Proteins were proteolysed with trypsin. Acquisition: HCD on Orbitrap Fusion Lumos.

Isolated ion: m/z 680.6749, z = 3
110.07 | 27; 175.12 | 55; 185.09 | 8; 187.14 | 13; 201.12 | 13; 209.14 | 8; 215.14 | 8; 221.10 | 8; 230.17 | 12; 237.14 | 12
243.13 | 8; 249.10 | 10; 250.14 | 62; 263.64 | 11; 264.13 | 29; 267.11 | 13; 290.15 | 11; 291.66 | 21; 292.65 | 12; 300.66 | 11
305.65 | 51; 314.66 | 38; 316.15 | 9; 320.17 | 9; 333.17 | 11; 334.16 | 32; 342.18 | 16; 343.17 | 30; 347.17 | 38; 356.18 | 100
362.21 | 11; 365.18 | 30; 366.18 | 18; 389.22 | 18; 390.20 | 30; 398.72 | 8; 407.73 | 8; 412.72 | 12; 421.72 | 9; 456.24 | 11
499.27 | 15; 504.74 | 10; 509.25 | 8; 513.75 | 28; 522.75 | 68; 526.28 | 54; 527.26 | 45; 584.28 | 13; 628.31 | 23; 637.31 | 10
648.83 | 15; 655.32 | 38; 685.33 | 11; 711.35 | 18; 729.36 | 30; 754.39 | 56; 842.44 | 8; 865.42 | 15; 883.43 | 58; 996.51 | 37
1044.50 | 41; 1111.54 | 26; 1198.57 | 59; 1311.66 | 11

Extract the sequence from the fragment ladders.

Precursor: m/z 680.6749; charge: 3+; neutral mass: 2039.003 Da.

The y-ion series, read from the C-terminus, with a start of 19.018 (water plus a proton):
y1 175.12: +156.10 = R
y2 290.15: +115.03 = D
y3 389.22: +99.07 = V
y4 526.28: +137.06 = H
y5 655.32: +129.04 = E
y6 754.39: +99.07 = V
y7 883.43: +129.04 = E
y8 996.51: +113.08 = L/I
y9 1111.54: +115.03 = D
y10 1198.57: +87.03 = S
y11 1311.66: +113.09 = L/I
Last y ion to whole peptide (MH+): 728.35 = a stretch that the mass alone does not identify

b series from the N-terminal end, starting value H+ (1.007):
b1 390.20: +389.19 = C(+57.02) with the terminal +229.16
b2 527.26: +137.06 = H
b3 628.31: +101.05 = T
b4 729.36: +101.05 = T
b5 842.44: +113.08 = L/I
b7 1044.50: +202.06 = a gap, perhaps A + M, or D + S

Match: [+229.1629]-C[+57.0215]HTTISDIEVEHVDR, calculated mass 2038.994 Da. The mass differences alone cannot distinguish L from I.

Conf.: 99%
Interpreted peaks: 110.07 = imm(H) | 175.12 = y1 | 187.14 = int TI-CO | 201.12 = int IS | 209.14 = int HV-CO | 215.14 = int TI | 230.17 = whole tag | 237.14 = int HV | 243.13 = int IE | 249.10 = int EH-H2O | 263.64 = y4²⁺ | 264.13 = b2²⁺ | 267.11 = int EH | 290.15 = y2 | 305.65 = b3-H2O²⁺ | 314.66 = b3²⁺ | 316.15 = int ISD | 356.18 = b4-H2O²⁺ | 362.21 = a1 | 365.18 = b4²⁺ | 366.18 = int VEH | 389.22 = y3 | 390.20 = b1 | 412.72 = b5-H2O²⁺ | 421.72 = b5²⁺ | 456.24 = b6-H2O²⁺ | 499.27 = a2 | 509.25 = b2-H2O | 513.75 = b7-H2O²⁺ | 522.75 = b7²⁺ | 526.28 = y4 | 527.26 = b2 | 628.31 = b3 | 637.31 = y5-H2O | 655.32 = y5 | 711.35 = b4-H2O | 729.36 = b4 | 754.39 = y6 | 842.44 = b5 | 865.42 = y7-H2O | 883.43 = y7 | 996.51 = y8 | 1044.50 = b7 | 1111.54 = y9 | 1198.57 = y10 | 1311.66 = y11